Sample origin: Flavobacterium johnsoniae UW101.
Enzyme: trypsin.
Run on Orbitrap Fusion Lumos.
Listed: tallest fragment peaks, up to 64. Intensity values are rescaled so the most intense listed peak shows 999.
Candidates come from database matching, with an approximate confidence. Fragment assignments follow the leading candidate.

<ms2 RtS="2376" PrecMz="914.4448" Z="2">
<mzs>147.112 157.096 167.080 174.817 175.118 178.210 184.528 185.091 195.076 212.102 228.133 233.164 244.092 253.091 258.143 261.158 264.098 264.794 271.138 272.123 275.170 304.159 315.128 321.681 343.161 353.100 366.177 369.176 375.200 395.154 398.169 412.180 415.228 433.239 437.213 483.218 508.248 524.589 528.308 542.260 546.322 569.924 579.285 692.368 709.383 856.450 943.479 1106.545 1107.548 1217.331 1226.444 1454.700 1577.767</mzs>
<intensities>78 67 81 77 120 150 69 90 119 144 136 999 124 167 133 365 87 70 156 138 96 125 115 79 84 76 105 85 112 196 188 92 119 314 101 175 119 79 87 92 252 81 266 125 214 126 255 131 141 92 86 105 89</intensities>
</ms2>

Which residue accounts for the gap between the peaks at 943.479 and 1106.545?
The difference is 163.066, which corresponds to tyrosine (Y), residue mass 163.063.

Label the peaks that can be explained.
a_2 233.164 | b_2 261.158 | y_4 433.239 | y_8 943.479 | y_5 546.322 | y_6 709.383 | int YSF 398.169 | int NP 212.102 | y_9 iso1 1107.548 | int LN 228.133 | y_2-NH3 258.143 | y_9 1106.545 | y_7 856.450 | y_4-H2O 415.228 | b_3 375.200 | y_2 275.170 | b_5-NH3 542.260 | int PS 185.091 | y_5-H2O 528.308 | int PS-H2O 167.080 | y_1 147.112 | int PS-CO 157.096

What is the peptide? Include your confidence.
FLNPSYYSFYIGTQK 0.99

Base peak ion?
m/z 233.164 is identified as a_2, representing the first 2 residues (FL), charge 1+, minus CO.

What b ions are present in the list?
b2 and b3.

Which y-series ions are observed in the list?
y1, y2, y4, y5, y6, y7, y8 and y9.